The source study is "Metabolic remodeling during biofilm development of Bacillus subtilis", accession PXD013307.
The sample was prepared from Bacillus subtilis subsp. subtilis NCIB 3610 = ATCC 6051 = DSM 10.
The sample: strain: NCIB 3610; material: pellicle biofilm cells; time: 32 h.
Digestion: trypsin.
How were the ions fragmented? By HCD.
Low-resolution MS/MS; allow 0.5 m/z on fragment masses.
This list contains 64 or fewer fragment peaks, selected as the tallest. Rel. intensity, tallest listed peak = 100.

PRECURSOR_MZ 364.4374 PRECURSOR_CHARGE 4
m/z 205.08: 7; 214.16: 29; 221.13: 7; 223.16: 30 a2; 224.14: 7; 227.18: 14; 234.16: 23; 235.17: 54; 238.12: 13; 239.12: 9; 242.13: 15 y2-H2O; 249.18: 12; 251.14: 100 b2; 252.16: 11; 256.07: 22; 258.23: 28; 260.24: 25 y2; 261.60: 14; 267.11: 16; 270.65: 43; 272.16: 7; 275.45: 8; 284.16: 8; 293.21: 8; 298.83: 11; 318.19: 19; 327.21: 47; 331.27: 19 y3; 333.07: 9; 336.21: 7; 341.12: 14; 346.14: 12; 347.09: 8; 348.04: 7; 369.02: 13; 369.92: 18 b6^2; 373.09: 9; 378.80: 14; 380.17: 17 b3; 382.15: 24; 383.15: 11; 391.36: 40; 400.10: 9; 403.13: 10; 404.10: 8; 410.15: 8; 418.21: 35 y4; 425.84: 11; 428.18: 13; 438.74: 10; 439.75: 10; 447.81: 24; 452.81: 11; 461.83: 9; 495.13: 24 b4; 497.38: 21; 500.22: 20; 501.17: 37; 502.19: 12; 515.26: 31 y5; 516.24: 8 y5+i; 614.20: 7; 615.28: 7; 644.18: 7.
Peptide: LHEDWGTTPSAIK
Posterior probability: 0.99
PTMs: none
Formula: C65H99N17O21
Calculated monoisotopic mass: 1453.7201 Da
Cleavages seen: 8 of 12
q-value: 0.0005
Species: Bacillus subtilis
Neutral mass: 1453.720 Da
Order not fixed by the main ion series: L1-H2, W5-G6, I12-K13